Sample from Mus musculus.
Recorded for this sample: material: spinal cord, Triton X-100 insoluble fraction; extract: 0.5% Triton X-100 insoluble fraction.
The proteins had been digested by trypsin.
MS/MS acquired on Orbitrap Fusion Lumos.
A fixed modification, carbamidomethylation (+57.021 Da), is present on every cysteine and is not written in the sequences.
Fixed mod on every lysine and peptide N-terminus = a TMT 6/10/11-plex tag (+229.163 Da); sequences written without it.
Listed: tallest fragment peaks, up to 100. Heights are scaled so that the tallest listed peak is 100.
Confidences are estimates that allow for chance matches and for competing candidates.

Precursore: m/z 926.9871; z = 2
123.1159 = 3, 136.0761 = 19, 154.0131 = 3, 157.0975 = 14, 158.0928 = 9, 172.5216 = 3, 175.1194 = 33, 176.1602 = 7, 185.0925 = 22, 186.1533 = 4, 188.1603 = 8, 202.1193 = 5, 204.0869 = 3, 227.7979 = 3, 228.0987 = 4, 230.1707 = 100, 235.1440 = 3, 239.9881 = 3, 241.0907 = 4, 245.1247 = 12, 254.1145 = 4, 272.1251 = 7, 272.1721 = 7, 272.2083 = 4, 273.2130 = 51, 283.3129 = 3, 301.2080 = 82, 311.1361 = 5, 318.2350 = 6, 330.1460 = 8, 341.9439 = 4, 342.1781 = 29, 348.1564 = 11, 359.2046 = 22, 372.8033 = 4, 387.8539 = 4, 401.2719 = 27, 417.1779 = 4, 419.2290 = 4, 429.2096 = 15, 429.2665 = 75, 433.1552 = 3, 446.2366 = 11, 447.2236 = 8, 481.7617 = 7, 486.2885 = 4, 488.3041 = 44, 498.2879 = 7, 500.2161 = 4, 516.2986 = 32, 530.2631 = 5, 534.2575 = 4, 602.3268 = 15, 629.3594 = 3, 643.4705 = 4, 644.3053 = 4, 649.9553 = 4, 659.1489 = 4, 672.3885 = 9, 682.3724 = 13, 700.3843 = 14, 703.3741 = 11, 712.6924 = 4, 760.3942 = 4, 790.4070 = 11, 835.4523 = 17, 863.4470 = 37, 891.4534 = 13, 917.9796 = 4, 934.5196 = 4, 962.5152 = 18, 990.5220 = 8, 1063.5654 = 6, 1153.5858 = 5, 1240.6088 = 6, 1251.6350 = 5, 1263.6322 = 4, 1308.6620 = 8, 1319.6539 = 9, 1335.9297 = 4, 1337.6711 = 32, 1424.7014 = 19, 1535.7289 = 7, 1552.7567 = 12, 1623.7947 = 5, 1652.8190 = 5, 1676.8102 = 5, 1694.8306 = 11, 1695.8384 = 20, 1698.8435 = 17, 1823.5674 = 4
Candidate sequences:
- AQSPSYVTSTGVSPSR	0.99
Error: +3.6 ppm | Matched intensity: 80% | Cleavages seen: 14 of 15 | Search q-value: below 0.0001 | Source protein: Plakophilin-4 (Pkp4, Q68FH0) | Location: 218-233 | Residues whose order the peaks leave open: P14-S15
Interpreted peaks: 175.1194 y1; 359.2046 y3; 446.2366 y4; 602.3268 y6; 703.3741 y7; 790.4070 y8; 891.4534 y9; 990.5220 y10; 1153.5858 y11; 1240.6088 y12; 1337.6711 y13; 1424.7014 y14; 1552.7567 y15; 301.2080 b1; 429.2665 b2; 516.2986 b3; 700.3843 b5; 863.4470 b6; 962.5152 b7; 1063.5654 b8; 1251.6350 b10; 1308.6620 b11; 158.0928 y1-NH3; 245.1247 y2-NH3; 342.1781 y3-NH3; 429.2096 y4-NH3; 1319.6539 y13-H2O; 1535.7289 y15-NH3; 498.2879 b3-H2O; 682.3724 b5-H2O; 273.2130 a1; 401.2719 a2; 488.3041 a3; 672.3885 a5; 835.4523 a6; 934.5196 a7; 917.9796 precursor-H2O++; 157.0975 int(GV); 185.0925 int(SP); 254.1145 int(SPS-H2O); 272.1251 int(SPS); 330.1460 int(PSY-H2O); 348.1564 int(PSY); 447.2236 int(PSYV); 136.0761 Imm-Y; 230.1707 whole tag